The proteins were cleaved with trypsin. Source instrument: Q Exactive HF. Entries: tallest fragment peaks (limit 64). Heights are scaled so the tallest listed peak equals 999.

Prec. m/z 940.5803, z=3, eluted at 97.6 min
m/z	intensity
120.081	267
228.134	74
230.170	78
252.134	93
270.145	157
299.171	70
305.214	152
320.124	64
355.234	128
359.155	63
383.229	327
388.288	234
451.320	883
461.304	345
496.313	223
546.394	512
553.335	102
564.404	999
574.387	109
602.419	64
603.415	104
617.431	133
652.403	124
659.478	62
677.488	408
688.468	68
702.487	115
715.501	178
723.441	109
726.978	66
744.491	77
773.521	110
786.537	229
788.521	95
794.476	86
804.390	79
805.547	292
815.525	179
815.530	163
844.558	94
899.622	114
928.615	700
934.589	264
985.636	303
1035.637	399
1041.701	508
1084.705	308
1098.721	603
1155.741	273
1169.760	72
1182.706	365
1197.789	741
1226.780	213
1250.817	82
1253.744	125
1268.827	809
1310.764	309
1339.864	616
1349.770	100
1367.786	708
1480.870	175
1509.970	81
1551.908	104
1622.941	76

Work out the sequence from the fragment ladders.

Taking the precursor at m/z 940.5803 with its charge of 3+, we get a neutral mass of 2818.719 Da.

From the C-terminus, the y series, with water plus one proton (19.018) as its origin:
y1 451.320: +432.302 = K(+304.21)
y2 564.404: +113.084 = L/I
y3 677.488: +113.084 = L/I
y4 805.547: +128.059 = Q
y5 934.589: +129.042 = E
y6 1035.637: +101.048 = T
y7 1182.706: +147.069 = F
y8 1253.744: +71.038 = A
y9 1310.764: +57.020 = G
y10 1367.786: +57.022 = G
y11 1480.870: +113.084 = L/I
y12 1551.908: +71.038 = A
y13 1622.941: +71.033 = A
The whole peptide (MH+) lies 1196.79 above the last y ion, matching a gap that this step does not resolve

b ladder, read from the N-terminal end, beginning with a proton (1.007):
b2 546.394: +545.387 = possibly K(+304.21) + L/I
b4 744.491: +198.097 = possibly P + T
b5 815.530: +71.039 = A
b6 928.615: +113.085 = L/I
b7 1041.701: +113.086 = L/I
b8 1098.721: +57.020 = G
b9 1197.789: +99.068 = V
b10 1268.827: +71.038 = A
b11 1339.864: +71.037 = A
b13 1509.970: +170.106 = possibly A + V, or G + L/I

Partial sequence: [gap 545.387][gap 198.097]ALLGVAALGGAFTEQLLK[TMTpro]. I and L are not distinguished.

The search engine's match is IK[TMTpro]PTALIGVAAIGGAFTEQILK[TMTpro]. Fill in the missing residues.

545.387: IK[TMTpro], 545.386 by calculation
198.097: PT, 198.100 by calculation
Peptide mass: 2818.718 Da (calculated).

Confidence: 0.99
Annotated peaks: 451.32 (y1), 564.40 (y2), 677.49 (y3), 805.55 (y4), 934.59 (y5), 1035.64 (y6), 1182.71 (y7), 1253.74 (y8), 1310.76 (y9), 1367.79 (y10), 1480.87 (y11), 1551.91 (y12), 1622.94 (y13), 546.39 (b2), 744.49 (b4), 815.53 (b5), 928.62 (b6), 1041.70 (b7), 1098.72 (b8), 1197.79 (b9), 1268.83 (b10), 1339.86 (b11), 726.98 (b12++), 1509.97 (b13), 659.48 (y3-H2O), 788.52 (y4-NH3), 1349.77 (y10-H2O), 1250.82 (b10-H2O), 228.13 (internal GVA), 252.13 (internal PTA-H2O), 270.15 (internal PTA), 299.17 (internal GVAA), 355.23 (internal QIL), 359.16 (internal TEQ), 383.23 (internal PTAL), 496.31 (internal PTALI), 553.34 (internal PTALIG), 120.08 (Imm-F), 305.21 (whole tag)